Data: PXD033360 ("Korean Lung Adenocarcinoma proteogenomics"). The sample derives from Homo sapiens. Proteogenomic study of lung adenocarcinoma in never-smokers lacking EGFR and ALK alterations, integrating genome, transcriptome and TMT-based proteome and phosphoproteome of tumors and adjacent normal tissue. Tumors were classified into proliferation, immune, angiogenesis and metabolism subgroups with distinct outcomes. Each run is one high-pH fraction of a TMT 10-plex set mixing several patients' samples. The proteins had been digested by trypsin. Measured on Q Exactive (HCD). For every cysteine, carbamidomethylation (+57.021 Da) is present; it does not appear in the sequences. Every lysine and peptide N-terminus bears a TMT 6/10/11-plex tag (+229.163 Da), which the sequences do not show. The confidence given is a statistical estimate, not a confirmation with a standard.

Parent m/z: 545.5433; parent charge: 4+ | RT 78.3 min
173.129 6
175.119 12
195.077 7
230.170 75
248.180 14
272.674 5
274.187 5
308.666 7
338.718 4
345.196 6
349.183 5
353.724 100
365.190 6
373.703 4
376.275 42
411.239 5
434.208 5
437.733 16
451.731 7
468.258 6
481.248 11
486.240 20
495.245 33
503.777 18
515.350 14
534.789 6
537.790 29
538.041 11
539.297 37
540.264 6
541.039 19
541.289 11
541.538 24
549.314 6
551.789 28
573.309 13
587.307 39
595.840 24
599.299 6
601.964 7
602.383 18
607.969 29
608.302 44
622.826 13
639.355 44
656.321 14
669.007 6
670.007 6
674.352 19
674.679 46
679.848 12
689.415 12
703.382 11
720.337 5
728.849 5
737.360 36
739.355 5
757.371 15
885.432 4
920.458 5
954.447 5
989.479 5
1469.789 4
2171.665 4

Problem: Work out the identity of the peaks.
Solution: y1 376.275, y4(2+) 353.724, y5(2+) 411.239, y6(2+) 468.258, y7(2+) 503.777, y8(2+) 539.297, y9(2+) 595.840, y10(2+) 639.355, y11(2+) 703.382, b1 345.196, b3(2+) 308.666, b6(2+) 451.731, b7 989.479, b7(2+) 495.245, b8(2+) 551.789, b9(2+) 587.307, b10(2+) 622.826, b11(2+) 679.848, b12(2+) 737.360, b15(3+) 601.964, y2-NH3 515.350, y3-NH3 602.383, y4-NH3 689.415, b3-NH3 599.299, b4-NH3 656.321, b5-NH3 757.371, b6-NH3 885.432, b7-H2O(2+) 486.240, b12-NH3(2+) 728.849, precursor-H2O(4+) 541.039, precursor-NH3(4+) 541.289, tag ion 230.170, precursor-NH3(4+) iso1 541.538

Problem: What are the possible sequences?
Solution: DRDGTQSLAANDSSRK (confidence 99%)

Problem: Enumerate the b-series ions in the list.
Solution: b1, b3, b6, b7, b8, b9, b10, b11, b12 and b15.

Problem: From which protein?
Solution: Protein DOP1B (DOP1B, Q9Y3R5), residues 664 to 679.